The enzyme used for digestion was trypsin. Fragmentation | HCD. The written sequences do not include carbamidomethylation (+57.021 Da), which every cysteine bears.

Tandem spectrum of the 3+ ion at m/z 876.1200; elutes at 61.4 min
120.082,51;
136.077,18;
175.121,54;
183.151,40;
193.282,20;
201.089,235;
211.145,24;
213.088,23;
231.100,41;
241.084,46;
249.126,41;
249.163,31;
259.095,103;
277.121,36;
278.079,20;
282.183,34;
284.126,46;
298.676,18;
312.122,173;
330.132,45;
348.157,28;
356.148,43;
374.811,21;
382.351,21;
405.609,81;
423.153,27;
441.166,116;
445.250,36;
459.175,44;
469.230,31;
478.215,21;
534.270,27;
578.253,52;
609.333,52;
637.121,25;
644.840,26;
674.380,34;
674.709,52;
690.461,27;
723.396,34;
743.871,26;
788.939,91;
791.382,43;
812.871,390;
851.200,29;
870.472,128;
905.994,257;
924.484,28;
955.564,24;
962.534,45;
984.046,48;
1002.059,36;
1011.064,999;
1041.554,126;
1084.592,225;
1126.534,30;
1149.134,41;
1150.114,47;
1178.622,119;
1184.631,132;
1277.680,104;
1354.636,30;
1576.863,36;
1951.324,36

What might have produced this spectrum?
EEAEFPIAYSIVVHHKIEMLDR, very strong, 99%

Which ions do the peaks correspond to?
y1 175.121, y4 534.270, y8 1041.554, y9 1178.622, y10 1277.680, y13 1576.863, y13^2 788.939, y14^2 870.472, y15^2 905.994, y16^2 962.534, y17^2 1011.064, y18^2 1084.592, y19^2 1149.134, y20^2 1184.631, b2 259.095, b3 330.132, b4 459.175, y17-18^2 1002.059, b2-18 241.084, b3-18 312.122, b4-18 441.166, a2 231.100, int. PI-28 183.151, int. EA 201.089, int. PI 211.145, int. EF-28 249.126, int. EF 277.121, int. PIA 282.183, int. AEF 348.157, int. PIAY 445.250, immonium F 120.082, immonium Y 136.077

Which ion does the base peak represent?
m/z 1011.064 represents y17^2, namely the last 17 residues (PIAYSIVVHHKIEMLDR), charge 2+.

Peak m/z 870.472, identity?
The peak at m/z 870.472 comes from y14^2, that is, the last 14 residues (YSIVVHHKIEMLDR), charge 2+.